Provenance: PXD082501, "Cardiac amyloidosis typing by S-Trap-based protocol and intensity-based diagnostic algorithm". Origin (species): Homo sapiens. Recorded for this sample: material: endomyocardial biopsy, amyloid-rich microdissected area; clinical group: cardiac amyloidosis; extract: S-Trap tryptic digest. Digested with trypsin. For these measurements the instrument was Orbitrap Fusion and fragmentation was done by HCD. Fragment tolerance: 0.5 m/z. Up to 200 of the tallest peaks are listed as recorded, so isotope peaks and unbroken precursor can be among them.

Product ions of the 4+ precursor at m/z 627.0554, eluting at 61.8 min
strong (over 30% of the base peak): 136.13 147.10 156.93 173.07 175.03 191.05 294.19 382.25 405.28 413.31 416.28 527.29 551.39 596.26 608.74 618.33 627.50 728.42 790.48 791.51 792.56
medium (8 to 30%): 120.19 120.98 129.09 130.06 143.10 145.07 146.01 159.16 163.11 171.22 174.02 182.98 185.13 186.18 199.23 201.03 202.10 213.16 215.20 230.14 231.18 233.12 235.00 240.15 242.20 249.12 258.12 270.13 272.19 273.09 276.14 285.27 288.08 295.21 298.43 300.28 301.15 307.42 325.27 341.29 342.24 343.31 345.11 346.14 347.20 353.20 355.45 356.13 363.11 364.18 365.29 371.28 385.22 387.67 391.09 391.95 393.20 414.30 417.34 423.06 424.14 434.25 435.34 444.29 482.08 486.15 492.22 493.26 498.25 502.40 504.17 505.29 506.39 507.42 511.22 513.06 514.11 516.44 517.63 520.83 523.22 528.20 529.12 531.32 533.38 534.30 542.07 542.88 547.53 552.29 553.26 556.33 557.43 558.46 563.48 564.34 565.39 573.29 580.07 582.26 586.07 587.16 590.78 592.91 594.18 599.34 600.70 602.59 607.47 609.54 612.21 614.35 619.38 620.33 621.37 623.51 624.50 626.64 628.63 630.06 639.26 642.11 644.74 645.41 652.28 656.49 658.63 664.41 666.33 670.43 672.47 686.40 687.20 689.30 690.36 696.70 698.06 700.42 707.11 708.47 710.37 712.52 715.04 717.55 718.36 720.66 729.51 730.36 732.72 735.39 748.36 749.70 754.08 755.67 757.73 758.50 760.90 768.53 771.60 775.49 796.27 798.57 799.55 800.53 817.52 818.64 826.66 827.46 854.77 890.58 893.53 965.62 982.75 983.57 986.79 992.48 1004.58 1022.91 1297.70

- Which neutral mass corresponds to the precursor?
  Computed: 2504.192 Da. Method: (m/z − 1.00728) × 4.

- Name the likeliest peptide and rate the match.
  RAGGANSNVFSM(ox)FEQTQIQEFK (99%)

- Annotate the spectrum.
  147.10 y1 +K, 294.19 y2 +F, 551.39 y4 +QE, 664.41 y5 +I, 893.53 y7 +TQ, 1297.70 y10 +FEQ, 285.27 b3 +RAG, 342.24 b4 +G, 413.31 b5 +A, 527.29 b6 +N, 614.35 b7 +S, 728.42 b8 +N, 827.46 b9 +V, 531.32 b11++ +FS, 710.37 b8-H2O, 405.28 y3-H2O or b9-H2O++, 120.19 F immonium, 552.29 y4 M+1, 729.51 b8 M+1

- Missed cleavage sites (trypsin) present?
  1: after R1.

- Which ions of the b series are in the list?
  b3, b4, b5, b6, b7, b8, b9 and b11.

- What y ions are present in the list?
  y1, y2, y4, y5, y7 and y10.

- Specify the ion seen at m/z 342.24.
  Identity of m/z 342.24: b4 - the first 4 residues (RAGG), charge 1+.